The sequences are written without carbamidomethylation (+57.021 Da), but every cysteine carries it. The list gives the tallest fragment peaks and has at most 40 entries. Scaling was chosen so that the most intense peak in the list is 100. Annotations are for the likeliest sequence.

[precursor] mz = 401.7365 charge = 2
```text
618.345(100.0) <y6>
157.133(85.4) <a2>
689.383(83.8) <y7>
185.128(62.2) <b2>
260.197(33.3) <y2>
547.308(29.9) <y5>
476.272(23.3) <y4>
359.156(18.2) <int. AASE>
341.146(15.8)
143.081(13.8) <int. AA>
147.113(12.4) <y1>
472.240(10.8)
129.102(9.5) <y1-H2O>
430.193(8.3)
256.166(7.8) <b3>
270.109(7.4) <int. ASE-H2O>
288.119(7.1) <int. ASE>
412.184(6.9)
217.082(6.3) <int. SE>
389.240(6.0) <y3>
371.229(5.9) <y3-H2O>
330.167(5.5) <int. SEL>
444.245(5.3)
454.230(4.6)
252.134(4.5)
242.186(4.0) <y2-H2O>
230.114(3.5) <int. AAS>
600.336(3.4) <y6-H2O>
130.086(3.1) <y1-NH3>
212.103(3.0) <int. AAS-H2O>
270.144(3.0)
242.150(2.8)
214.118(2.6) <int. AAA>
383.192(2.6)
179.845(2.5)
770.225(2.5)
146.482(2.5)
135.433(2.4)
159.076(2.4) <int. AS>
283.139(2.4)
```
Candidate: LAAASELK (0.99)
Monoisotopic mass: 801.4596 Da
Mass error: -1.5 ppm
Backbone bonds with an ion: 7 of 7
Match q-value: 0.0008
Taxon: Trichoplusia ni
Neutral mass: 801.458 Da
Residues whose order the peaks leave open: none

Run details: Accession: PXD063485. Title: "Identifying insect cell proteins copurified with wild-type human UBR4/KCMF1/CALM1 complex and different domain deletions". Sample from Trichoplusia ni. Conditions of this sample: strain: High Five cells; material: purified recombinant human UBR4/KCMF1/CALM1 complex with copurified insect proteins; extract: HisTrap affinity and size-exclusion purification. Peptides were generated by digestion with trypsin. Measured on Orbitrap Exploris 480 (HCD).